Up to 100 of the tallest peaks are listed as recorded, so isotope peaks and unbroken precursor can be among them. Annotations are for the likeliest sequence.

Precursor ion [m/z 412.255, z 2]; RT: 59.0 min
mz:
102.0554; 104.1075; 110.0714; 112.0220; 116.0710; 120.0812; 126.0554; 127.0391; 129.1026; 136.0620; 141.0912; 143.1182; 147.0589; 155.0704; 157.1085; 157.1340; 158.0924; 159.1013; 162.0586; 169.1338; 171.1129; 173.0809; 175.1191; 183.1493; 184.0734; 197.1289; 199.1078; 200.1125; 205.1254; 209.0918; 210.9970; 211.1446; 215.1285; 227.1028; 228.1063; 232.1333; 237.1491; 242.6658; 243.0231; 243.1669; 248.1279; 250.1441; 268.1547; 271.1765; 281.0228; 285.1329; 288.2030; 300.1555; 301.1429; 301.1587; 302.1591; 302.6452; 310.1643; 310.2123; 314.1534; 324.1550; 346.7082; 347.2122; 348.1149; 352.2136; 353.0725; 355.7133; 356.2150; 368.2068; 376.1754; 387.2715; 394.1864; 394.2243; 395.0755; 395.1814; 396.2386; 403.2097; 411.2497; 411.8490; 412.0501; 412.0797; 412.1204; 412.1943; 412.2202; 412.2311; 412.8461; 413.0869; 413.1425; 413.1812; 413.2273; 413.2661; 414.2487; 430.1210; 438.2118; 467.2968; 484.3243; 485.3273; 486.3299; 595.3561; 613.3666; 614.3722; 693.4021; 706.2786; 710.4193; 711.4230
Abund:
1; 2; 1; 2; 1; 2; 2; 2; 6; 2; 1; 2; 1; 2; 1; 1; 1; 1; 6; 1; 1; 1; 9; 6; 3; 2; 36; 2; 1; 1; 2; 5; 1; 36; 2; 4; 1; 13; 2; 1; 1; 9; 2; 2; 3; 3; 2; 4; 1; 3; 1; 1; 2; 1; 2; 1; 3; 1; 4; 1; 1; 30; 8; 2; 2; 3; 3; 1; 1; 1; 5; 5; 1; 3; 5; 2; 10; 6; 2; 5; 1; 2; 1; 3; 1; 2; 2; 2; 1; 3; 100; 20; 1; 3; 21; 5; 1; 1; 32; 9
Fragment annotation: {"102.0554": "Imm-E", "157.1085": "y1-H2O", "158.0924": "y1-NH3", "169.1338": "internal PV-CO", "175.1191": "y1", "183.1493": "a2", "197.1289": "internal PV", "199.1078": "internal PE-CO", "200.1125": "internal PE-CO M+1", "209.0918": "internal PE-H2O", "211.1446": "b2", "227.1028": "internal PE", "228.1063": "internal PE M+1", "242.6658": "y4²⁺", "243.1669": "y4²⁺ M+1", "271.1765": "y2-NH3", "288.2030": "y2", "310.2123": "internal PVI", "324.1550": "internal PEP", "346.7082": "y6-H2O²⁺", "347.2122": "y6-H2O²⁺ M+1", "355.7133": "y6²⁺", "356.2150": "y6²⁺ M+1", "387.2715": "y3", "467.2968": "y4-NH3", "484.3243": "y4", "485.3273": "y4 M+1", "486.3299": "y4 M+2", "595.3561": "y5-H2O", "613.3666": "y5", "614.3722": "y5 M+1", "710.4193": "y6", "711.4230": "y6 M+1"}
Proposed peptide: LPEPVIR
Certainty: 50%
Other candidates: IPEPVIR (50%)
Mass alone cannot separate the I and L versions.
Measured neutral mass: 822.495 Da

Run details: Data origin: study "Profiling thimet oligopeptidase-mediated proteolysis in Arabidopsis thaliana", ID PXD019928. Source organism: Arabidopsis thaliana. Recorded for this sample: strain: Col-0; material: leaf (rosette); genotype: wild type; time: 6 weeks; extract: TCA/acetone extract, SCX peptide enrichment. Proteins were proteolysed with trypsin. Mass spectrometer used: Q Exactive HF-X.